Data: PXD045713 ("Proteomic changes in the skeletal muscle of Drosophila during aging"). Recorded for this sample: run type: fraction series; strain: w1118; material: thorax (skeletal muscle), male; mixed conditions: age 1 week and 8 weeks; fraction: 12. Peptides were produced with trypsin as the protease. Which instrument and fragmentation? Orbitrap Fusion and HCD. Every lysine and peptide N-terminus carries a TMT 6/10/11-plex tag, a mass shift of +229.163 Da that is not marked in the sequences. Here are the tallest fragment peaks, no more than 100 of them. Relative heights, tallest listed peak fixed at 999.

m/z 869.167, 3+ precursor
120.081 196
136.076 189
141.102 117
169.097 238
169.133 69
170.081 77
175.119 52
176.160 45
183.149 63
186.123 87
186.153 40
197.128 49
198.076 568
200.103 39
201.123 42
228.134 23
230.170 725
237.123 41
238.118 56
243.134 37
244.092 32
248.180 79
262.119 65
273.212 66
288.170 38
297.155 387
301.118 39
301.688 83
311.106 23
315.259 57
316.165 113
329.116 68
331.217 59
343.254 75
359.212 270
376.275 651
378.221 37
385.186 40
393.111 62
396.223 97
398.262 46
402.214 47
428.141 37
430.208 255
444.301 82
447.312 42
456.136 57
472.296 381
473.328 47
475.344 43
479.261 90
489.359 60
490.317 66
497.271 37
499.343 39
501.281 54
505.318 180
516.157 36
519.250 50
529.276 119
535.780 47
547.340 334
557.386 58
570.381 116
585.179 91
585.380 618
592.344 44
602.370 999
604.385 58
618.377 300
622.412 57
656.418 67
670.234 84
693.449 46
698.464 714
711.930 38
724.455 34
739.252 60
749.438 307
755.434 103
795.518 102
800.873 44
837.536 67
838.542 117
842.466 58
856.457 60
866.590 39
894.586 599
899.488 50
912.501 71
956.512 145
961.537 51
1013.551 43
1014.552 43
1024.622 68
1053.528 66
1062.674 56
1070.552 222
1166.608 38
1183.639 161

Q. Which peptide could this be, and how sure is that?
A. EIILPVPAFNVINGGSHAGNK
Conf.: 99%

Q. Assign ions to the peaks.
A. 376.275: y1 | 490.317: y2 | 547.340: y3 | 618.377: y4 | 755.434: y5 | 378.221: y5(2+) | 842.466: y6 | 899.488: y7 | 956.512: y8 | 1070.552: y9 | 535.780: y9(2+) | 1183.639: y10 | 856.457: y15(2+) | 359.212: b1 | 472.296: b2 | 585.380: b3 | 698.464: b4 | 795.518: b5 | 894.586: b6 | 1062.674: b8 | 1053.528: y9-NH3 | 1166.608: y10-NH3 | 331.217: a1 | 444.301: a2 | 557.386: a3 | 866.590: a6 | 141.102: int(PA-CO) | 169.097: int(PA) | 169.133: int(PV-CO) | 197.128: int(PV) | 228.134: int(IN) | 262.119: int(FN) | 316.165: int(PAF) | 430.208: int(PAFN) | 529.276: int(PAFNV) | 120.081: immonium F | 230.170: cleaved tag

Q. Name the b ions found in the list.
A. b1, b2, b3, b4, b5, b6 and b8.

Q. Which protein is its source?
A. Enolase (Eno, P15007), residues 209 to 229.

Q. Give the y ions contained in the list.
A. y1, y2, y3, y4, y5, y6, y7, y8, y9, y10 and y15.